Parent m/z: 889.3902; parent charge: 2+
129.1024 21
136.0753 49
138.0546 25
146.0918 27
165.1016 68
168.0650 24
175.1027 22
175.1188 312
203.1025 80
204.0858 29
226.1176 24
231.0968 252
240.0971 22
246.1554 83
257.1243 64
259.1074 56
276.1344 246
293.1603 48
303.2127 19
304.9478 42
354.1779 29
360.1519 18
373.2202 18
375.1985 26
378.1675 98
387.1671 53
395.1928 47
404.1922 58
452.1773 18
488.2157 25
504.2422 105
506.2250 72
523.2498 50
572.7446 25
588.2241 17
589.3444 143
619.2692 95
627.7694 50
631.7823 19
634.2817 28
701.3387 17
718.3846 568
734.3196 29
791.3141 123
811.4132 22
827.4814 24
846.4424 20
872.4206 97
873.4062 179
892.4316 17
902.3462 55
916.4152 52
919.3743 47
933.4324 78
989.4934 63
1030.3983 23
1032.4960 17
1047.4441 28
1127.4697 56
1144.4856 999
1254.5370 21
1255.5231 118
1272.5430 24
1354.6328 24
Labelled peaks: y1 (175.1188) | a2 (203.1025) | internal QP (226.1176) | b2 (231.0968) | y2 (246.1554) | internal QQ (257.1243) | internal FQ (276.1344) | internal QQP (354.1779) | b3-H2O (360.1519) | y3 (375.1985) | b3 (378.1675) | internal FQQ (404.1922) | b4-H2O (488.2157) | y4 (504.2422) | b4 (506.2250) | y10++ (572.7446) | y5 (619.2692) | y11-H2O++ (627.7694) | b5 (634.2817) | y7 (791.3141) | y8-NH3 (902.3462) | y8 (919.3743) | y9-NH3 (1030.3983) | y9 (1047.4441) | y10-NH3 (1127.4697) | y10 (1144.4856) | y11-H2O (1254.5370) | y11-NH3 (1255.5231) | y11 (1272.5430)
Best hit: TEFQQPQQGDDEEAR
Est. probability: 90%
Could also be: none found
Formula: C72H108N22O31; Calculated mass: 1776.7551 Da; Error: +6.1 ppm; Explained intensity: 61%; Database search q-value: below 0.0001; Species: Dreissena polymorpha; Observed mass: 1776.766 Da

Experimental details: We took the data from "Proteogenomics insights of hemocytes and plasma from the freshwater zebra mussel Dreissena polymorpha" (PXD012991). The sample was taken from Dreissena polymorpha. Digestion enzyme: trypsin. The instrument in this experiment was Q Exactive.